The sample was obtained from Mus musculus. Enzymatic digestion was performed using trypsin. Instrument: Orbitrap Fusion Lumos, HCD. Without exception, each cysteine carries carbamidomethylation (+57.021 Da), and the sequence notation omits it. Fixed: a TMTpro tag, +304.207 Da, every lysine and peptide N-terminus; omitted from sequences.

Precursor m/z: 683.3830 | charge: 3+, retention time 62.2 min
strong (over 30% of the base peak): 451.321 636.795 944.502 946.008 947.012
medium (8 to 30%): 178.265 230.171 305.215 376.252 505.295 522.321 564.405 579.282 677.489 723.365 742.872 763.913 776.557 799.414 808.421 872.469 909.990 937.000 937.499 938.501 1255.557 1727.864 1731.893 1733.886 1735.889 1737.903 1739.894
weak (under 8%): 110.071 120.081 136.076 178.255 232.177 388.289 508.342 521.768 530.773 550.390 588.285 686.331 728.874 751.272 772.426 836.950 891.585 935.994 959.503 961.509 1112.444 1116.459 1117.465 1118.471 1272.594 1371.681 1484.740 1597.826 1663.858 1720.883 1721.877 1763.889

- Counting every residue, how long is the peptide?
  It contains 11 residues.

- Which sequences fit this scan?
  {"AEW[Dioxidation]YRDDVLLK": "90%"}

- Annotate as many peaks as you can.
  - y1, 451.321
- y2, 564.405
- y3, 677.489
- y4, 776.557
- y5, 891.585
- y9^2+, 772.426
- y10^2+, 836.950
- b1, 376.252
- b2, 505.295
- b3, 723.365
- b5^2+, 521.768
- b6^2+, 579.282
- b7, 1272.594
- b7^2+, 636.795
- b8^2+, 686.331
- b9, 1484.740
- b9^2+, 742.872
- b10, 1597.826
- b10^2+, 799.414
- y9-NH3^2+, 763.913
- b7-NH3, 1255.557
- imm. Y, 136.076
- intact tag, 305.215

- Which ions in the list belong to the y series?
  y1, y2, y3, y4, y5, y9 and y10.

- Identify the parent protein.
  Myomesin 2 (Myom2, Q14BI5), residues 314 to 324.